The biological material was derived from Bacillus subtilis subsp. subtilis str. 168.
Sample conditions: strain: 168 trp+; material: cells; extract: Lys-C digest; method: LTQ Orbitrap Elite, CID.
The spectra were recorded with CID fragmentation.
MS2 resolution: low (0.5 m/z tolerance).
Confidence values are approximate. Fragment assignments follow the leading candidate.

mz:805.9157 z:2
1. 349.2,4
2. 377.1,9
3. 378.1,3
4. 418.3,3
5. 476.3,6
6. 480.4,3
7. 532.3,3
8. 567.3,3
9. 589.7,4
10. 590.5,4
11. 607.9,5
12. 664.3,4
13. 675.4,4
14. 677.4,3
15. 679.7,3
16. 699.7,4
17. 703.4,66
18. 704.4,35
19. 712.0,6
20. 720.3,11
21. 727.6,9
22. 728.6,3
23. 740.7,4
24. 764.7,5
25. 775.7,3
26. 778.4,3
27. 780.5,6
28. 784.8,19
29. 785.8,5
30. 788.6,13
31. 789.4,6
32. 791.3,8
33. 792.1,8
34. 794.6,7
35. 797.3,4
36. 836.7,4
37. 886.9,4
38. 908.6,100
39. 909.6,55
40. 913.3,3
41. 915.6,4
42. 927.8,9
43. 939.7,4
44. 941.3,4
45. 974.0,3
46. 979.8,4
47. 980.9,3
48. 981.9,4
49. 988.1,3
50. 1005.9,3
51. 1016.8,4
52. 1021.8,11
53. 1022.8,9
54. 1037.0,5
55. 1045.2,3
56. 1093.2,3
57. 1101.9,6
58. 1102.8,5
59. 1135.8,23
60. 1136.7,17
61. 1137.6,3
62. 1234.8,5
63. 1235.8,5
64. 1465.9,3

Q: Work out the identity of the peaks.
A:
| m/z | ion |
|---|---|
| 349.2 | a3 |
| 377.1 | b3 |
| 378.1 | b3 iso1 |
| 476.3 | b4 |
| 480.4 | y4 |
| 567.3 | y5 |
| 590.5 | b5 |
| 675.4 | a6 |
| 703.4 | b6 |
| 704.4 | b6 iso1 |
| 720.3 | y13^2+ |
| 908.6 | y8 |
| 909.6 | y8 iso1 |
| 1021.8 | y9 |
| 1022.8 | y9 iso1 |
| 1135.8 | y10 |
| 1136.7 | y10 iso1 |
| 1234.8 | y11 |

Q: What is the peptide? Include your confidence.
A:
- [Carbamyl]-EGFVNIPIMSYAVK [high, 90%]

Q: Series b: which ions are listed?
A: b3, b4, b5 and b6.

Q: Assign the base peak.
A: The signal at m/z 908.6 is annotated y8: the last 8 residues (PIMSYAVK), charge 1+.

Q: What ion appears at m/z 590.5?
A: The ion at m/z 590.5 is b5, corresponding to the first 5 residues (EGFVN), charge 1+.